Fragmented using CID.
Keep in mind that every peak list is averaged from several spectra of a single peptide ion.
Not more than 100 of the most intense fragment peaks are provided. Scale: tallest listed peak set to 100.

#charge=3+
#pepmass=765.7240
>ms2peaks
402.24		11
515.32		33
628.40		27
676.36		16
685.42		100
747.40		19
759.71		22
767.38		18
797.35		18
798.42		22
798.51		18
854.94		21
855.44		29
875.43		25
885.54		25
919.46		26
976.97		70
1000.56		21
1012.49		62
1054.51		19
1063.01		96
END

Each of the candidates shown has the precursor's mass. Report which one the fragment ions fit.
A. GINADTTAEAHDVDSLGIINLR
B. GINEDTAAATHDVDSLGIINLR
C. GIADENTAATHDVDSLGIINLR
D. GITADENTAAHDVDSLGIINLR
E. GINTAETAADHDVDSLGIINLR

GITADENTAAHDVDSLGIINLR (D).

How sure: 99%
Annotated peaks: {"402.24": "y3", "515.32": "y4", "628.40": "y5", "685.42": "y6", "798.51": "y7", "885.54": "y8", "1000.56": "y9", "676.36": "y12++", "747.40": "y14++", "854.94": "y16++", "919.46": "y17++", "976.97": "y18++", "1012.49": "y19++", "1063.01": "y20++", "1054.51": "y20-NH3++", "759.71": "precursor-H2O+++", "855.44": "y16++ M+1"}